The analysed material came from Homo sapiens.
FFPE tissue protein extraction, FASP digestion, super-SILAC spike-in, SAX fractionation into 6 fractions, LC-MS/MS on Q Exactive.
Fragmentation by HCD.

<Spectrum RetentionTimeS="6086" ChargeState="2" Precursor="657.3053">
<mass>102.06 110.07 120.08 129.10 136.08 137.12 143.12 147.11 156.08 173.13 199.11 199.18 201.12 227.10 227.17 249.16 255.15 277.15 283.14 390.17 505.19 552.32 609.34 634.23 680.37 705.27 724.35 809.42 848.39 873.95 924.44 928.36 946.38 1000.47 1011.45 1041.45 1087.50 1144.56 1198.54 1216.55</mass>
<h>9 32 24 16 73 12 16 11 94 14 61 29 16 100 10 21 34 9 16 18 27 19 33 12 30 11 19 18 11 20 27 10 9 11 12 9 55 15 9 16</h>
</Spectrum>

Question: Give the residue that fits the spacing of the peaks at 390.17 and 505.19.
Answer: The distance between the peaks is 115.02, which fits the residue mass of aspartate (D), 115.03.

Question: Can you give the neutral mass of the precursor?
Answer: In daltons, 1312.596, from (m/z − 1.00728) × 2.

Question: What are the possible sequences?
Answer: PEYDEAGPSIVH, probability 0.99

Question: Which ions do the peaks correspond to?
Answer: 102.06 imm E, 110.07 imm H, 136.08 imm Y, 156.08 y1, 173.13 int SI-28, 199.11 a2, 201.12 int SI, 227.10 b2, 255.15 y2, 390.17 b3, 505.19 b4, 552.32 y5, 609.34 y6, 634.23 b5, 680.37 y7, 705.27 b6, 809.42 y8, 924.44 y9, 928.36 b9-18, 946.38 b9, 1041.45 b10-18, 1087.50 y10, 1198.54 y11-18, 1216.55 y11